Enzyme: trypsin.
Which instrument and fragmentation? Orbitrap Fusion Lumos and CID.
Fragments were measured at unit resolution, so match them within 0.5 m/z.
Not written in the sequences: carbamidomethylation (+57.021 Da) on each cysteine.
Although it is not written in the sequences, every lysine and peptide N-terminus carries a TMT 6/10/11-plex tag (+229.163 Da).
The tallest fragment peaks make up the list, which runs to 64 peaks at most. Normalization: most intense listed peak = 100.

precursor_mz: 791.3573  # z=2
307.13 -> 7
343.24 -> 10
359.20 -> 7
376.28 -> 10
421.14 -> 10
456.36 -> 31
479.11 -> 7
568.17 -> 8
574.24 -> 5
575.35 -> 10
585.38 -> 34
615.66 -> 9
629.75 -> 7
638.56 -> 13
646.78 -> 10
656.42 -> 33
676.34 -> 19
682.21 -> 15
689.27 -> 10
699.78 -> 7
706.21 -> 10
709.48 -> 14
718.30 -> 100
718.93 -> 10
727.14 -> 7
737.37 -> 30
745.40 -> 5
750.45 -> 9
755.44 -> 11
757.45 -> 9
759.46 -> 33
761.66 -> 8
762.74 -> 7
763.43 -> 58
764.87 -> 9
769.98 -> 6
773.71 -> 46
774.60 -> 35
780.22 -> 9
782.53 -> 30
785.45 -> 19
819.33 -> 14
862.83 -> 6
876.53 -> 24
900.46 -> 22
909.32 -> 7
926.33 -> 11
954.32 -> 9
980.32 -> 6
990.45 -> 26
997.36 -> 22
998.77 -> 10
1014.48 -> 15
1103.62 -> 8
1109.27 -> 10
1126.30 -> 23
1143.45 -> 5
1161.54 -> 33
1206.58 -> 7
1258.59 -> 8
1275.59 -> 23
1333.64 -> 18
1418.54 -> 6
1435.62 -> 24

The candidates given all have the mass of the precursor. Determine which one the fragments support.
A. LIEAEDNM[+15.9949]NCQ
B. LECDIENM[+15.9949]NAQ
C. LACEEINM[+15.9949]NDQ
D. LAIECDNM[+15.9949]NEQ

The answer is A, LIEAEDNM[+15.9949]NCQ.

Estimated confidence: 0.99
Assignments: 585.38: b3; 1161.54: b8; 656.42: b4; 456.36: b2; 782.53: precursor-H2O^2+; 1435.62: b10; 1275.59: b9; 1126.30: y9; 997.36: y8; 900.46: b6; 785.45: b5; 682.21: y5; 1014.48: b7; 926.33: y7; 421.14: y3; 343.24: b1; 1109.27: y9-NH3; 757.45: a5; 780.22: y6-NH3; 1258.59: b9-NH3; 568.17: y4; 307.13: y2; 909.32: y7-NH3; 980.32: y8-NH3; 1418.54: b10-NH3; 1143.45: b8-H2O